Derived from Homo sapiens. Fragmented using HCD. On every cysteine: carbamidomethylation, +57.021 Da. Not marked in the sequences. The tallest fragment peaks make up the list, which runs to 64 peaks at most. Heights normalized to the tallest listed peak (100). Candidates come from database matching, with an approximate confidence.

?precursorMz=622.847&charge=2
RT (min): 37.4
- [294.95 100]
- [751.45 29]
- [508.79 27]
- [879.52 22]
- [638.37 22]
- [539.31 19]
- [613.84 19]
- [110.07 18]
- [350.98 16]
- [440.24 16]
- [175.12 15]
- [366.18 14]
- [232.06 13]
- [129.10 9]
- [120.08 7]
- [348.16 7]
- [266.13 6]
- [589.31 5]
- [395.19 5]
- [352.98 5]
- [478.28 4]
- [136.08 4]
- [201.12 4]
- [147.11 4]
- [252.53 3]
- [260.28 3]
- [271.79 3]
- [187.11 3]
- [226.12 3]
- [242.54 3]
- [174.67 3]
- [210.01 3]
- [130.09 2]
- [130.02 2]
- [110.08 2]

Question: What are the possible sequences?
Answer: EVHQLVVHAGR (very strong, 99%)

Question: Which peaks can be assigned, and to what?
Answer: y(1) at 175.12 | y(4) at 440.24 | y(5) at 539.31 | y(6) at 638.37 | y(7) at 751.45 | y(8) at 879.52 | y(9)(2+) at 508.79 | b(3) at 366.18 | b(3)-H2O at 348.16 | b(5)-H2O at 589.31 | a(2) at 201.12 | parent-H2O(2+) at 613.84 | HQ internal at 266.13 | VHQL internal at 478.28 | H immonium at 110.07

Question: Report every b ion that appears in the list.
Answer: b3.

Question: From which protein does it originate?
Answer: Zinc finger protein 574 (ZNF574, Q6ZN55), residues 623 to 633.